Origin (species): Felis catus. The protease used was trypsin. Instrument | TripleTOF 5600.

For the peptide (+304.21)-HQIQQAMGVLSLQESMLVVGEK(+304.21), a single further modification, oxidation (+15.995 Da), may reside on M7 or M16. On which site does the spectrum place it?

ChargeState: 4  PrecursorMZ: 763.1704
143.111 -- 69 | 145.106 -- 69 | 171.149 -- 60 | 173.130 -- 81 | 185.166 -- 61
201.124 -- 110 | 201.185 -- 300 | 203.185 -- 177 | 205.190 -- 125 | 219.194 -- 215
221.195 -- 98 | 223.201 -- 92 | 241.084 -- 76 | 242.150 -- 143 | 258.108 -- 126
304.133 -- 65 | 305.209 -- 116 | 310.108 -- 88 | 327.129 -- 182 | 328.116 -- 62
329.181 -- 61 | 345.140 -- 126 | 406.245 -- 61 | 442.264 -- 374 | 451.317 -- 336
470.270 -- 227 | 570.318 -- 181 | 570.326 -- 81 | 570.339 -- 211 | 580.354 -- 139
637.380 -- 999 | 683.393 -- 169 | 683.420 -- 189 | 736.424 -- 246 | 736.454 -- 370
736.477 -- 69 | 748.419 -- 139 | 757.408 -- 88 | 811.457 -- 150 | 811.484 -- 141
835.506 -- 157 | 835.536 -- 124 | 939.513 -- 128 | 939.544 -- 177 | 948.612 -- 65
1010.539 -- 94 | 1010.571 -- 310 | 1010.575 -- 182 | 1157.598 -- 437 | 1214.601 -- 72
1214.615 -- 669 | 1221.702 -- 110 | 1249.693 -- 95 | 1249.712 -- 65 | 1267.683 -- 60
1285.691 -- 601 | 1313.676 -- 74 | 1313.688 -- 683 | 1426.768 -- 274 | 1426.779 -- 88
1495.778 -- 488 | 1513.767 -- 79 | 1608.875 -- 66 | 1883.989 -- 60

It is on M7, making the peptide (+304.21)-HQIQQAM(+15.99)GVLSLQESMLVVGEK(+304.21). On the basis of b11++ at 757.408, b8 at 1214.615 and b9 at 1313.688, the site that fits is M7, not M16.

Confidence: confident
Interpreted peaks: y1 451.317, y2 580.354, y3 637.380, y4 736.454, y5 835.506, y6 948.612, b1 442.264, b2 570.326, b3 683.420, b4 811.484, b4++ 406.245, b5 939.544, b5++ 470.270, b6 1010.571, b7 1157.598, b8 1214.615, b9 1313.688, b10 1426.779, b11++ 757.408, b14 1883.989, b9-CH4SO 1249.693, b11-H2O 1495.778, b12-H2O 1608.875, a9 1285.691, internal LS-CO 173.130, internal LS 201.124, internal QI 242.150, internal QE 258.108, internal M(+15.99)GV 304.133, internal QES-H2O 327.129, internal SLQ 329.181, internal QES 345.140